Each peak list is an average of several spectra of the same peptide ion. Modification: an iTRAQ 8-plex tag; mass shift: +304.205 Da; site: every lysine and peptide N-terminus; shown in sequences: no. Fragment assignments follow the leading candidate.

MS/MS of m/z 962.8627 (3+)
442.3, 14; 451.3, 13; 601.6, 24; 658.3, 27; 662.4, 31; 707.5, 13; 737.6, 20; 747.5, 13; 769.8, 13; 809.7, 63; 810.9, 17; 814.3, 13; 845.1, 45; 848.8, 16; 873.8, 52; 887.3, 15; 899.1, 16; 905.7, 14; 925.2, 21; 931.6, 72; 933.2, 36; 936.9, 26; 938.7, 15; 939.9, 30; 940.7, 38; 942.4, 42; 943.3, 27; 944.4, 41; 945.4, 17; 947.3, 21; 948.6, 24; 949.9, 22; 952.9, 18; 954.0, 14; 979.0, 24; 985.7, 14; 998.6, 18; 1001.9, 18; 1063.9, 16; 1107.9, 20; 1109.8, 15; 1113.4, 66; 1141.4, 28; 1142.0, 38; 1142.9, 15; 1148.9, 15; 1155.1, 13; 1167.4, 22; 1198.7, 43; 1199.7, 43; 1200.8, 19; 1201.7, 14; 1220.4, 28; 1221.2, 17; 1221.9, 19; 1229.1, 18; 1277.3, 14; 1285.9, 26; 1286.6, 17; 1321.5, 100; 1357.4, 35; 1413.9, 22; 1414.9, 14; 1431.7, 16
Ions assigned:
662.4  y6
931.6  y9
1198.7  y12
737.6  y15^2
1413.9  b11
809.7  b13^2
845.1  b14^2
873.8  b15^2
979.0  b17^2
1063.9  b19^2
1229.1  b22^2
1285.9  b23^2
1321.5  b24^2
1113.4  b20^2 or y22^2
1142.0  y23^2 or y11
1414.9  b11 isotope
What it could be:
#1 AEVGPETNVLVM(+15.99)GAGPIGLVTMLAAR (high, 90%)
Modifications: oxidation on M12; Molecular formula: C119[13C]7H216N33[15N]O38S2; Matched intensity: 39%; Stretches of unproven order: A1-V11, M12-G13, P16-I17, G18-L19, T21-M22, A25-R26

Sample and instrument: Sample species: Arabidopsis thaliana. Peptide fragmentation: CID. MS2 resolution: low (0.5 m/z tolerance).